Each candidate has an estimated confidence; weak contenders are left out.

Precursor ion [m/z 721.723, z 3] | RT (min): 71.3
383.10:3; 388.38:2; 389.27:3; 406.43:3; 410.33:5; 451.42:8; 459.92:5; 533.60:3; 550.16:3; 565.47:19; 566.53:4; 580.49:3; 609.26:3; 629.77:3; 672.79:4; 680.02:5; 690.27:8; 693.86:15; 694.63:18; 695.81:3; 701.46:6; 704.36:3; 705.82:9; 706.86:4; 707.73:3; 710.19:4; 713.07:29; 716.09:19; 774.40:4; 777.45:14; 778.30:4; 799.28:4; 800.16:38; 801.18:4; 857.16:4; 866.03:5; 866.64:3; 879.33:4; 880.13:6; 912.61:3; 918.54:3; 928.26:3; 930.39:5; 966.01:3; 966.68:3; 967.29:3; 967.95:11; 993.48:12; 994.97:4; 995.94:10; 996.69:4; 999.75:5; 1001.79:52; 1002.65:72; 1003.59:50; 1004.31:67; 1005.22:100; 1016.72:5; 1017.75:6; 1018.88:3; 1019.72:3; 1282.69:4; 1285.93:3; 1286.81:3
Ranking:
- (tmtpro)-TGQEVVFVAEPDNK(tmtpro) + a sodium ion in place of a proton (+21.982 Da) (site open) (confidence 0.40)
Neutral mass: 2162.147 Da
Ion assignments:
ion	m/z
y1	451.42
y2	565.47
y4	777.45
y6	999.75
b1	406.43
b6	918.54
b10++	693.86
b12++	800.16
b13++	857.16
precursor-H2O+++	716.09
y2 isotope	566.53
y4 isotope	778.30

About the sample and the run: The sample was obtained from Homo sapiens. The study maps ERK-dependent protein and phosphosite changes in KRAS mutant pancreatic cancer cell lines treated with the selective ERK1/2 inhibitor SCH772984 or DMSO for 1 and 24 h. Each cell line forms one TMTpro 16-plex set (quadruplicates per condition and time), fractionated by high-pH reversed phase and analysed for global proteome and Fe-NTA/TiO2-enriched phosphoproteome. Recorded for this sample: material: cultured cells; health: pancreatic ductal adenocarcinoma (KRAS mutant); extract: total peptides (global proteome); multiplexed conditions: SCH772984 1 uM vs vehicle (DMSO), 1 h and 24 h; fraction: 15. Digestion was done with trypsin. Instrument and fragmentation method: Orbitrap Fusion Lumos, CID. Expect fragment mass errors of up to 0.5 m/z.